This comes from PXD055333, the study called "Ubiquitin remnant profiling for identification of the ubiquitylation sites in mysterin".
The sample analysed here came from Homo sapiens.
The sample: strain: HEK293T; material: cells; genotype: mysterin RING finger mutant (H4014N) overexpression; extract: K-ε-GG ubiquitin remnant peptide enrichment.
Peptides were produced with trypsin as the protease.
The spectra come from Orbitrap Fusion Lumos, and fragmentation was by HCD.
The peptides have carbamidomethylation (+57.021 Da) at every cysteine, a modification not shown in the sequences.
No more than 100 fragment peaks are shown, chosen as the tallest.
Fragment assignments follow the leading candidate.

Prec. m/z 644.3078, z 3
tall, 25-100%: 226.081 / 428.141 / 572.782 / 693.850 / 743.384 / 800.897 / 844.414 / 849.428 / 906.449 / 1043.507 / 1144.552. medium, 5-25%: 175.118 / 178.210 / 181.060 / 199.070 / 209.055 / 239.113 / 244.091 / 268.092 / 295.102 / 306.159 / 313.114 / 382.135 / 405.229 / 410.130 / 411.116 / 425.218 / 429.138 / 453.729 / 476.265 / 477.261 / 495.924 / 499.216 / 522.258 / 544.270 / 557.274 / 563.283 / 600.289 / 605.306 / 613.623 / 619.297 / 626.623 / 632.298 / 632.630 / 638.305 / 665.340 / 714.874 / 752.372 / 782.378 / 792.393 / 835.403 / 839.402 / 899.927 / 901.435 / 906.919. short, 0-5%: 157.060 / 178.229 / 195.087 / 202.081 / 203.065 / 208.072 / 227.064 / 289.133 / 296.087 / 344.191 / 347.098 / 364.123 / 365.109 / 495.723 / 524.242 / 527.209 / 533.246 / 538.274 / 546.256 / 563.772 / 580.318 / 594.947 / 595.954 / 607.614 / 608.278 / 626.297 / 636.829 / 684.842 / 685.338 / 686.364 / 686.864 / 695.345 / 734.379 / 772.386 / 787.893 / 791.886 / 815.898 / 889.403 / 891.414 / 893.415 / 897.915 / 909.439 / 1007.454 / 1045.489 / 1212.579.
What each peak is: y1+ +R at 175.118, y2+ +M at 306.159, y3+ +V at 405.229, y4+ +A at 476.265, y5+ +E at 605.306, y6+ +F at 752.372, y7+ +P at 849.428, y7++ at 425.218, y8+ +G at 906.449, y8++ at 453.729, y9+ +H at 1043.507, y9++ at 522.258, y10+ +T at 1144.552, y10++ at 572.782, y11++ +K[GG] at 693.850, y12++ +V at 743.384, y13++ +D at 800.897, y14++ +S at 844.414, y15++ +N at 901.435, b2+ +EN at 244.091, y2-NH3+ at 289.133, y10-H2O++ at 563.772, y11-H2O++ at 684.842, y11-NH3++ at 685.338, y13-H2O++ at 791.886, y14-H2O++ at 835.403, b2-H2O+ at 226.081, b2-NH3+ at 227.064, b3-H2O+ at 313.114, b4-H2O+ at 428.141, b5-H2O+ at 527.209, b8-H2O+ at 1007.454, prec-H2O+++ at 638.305, int. HG at 195.087, int. NS at 202.081, int. SD at 203.065, int. TH at 239.113, int. K[GG]T at 344.191, int. K[GG]THG at 538.274, int. SDVK[GG] at 544.270, int. VK[GG]TH at 580.318, y13-H2O++ isotope at 792.393
First choice: ENSDVK[GG]THGPFEAVMR
Confidence: firm
Alternative assignments: none close
Elemental formula: C81H127N25O28S | Mass error: +0.7 ppm | Intensity explained: 71% | Organism: Homo sapiens | Observed mass: 1929.902 Da